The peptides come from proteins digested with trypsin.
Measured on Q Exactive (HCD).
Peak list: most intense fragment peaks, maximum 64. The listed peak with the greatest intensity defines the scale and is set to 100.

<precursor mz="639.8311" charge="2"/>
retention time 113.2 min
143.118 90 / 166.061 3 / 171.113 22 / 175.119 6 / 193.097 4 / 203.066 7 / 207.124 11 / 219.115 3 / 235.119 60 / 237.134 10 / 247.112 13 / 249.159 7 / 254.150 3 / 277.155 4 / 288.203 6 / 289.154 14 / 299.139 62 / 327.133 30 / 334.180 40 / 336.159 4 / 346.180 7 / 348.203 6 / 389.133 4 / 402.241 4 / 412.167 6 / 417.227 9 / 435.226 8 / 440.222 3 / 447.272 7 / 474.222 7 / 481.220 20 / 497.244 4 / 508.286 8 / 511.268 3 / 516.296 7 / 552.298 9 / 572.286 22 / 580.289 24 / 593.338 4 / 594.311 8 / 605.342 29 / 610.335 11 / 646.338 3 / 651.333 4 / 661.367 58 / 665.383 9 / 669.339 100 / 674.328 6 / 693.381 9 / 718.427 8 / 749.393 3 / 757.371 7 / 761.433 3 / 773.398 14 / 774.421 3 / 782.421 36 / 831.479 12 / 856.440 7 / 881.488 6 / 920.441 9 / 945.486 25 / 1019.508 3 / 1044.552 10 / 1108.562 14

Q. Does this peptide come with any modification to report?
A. Yes. To report: oxidation on M9.

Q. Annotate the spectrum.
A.
336.16: y3 +M(+15.99)VA
435.23: y4 +V
572.29: y5 +H
669.34: y6 +P
782.42: y7 +L
945.49: y8 +Y
1108.56: y9 +Y
171.11: b2 +GI
334.18: b3 +Y
497.24: b4 +Y
508.29: y5-CH4SO
605.34: y6-CH4SO
718.43: y7-CH4SO
881.49: y8-CH4SO
1044.55: y9-CH4SO
143.12: a2
346.18: int(VM(+15.99)V)
348.20: int(LPH)
447.27: int(LPHV)
481.22: int(PHVM(+15.99))
511.27: int(YLPH)
580.29: int(PHVM(+15.99)V)

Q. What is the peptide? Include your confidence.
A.
1) GIYYLPHVM(+15.99)VA: 0.99

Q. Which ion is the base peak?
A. The peak at m/z 669.339 is y6: the last 6 residues (PHVMVA), charge 1+.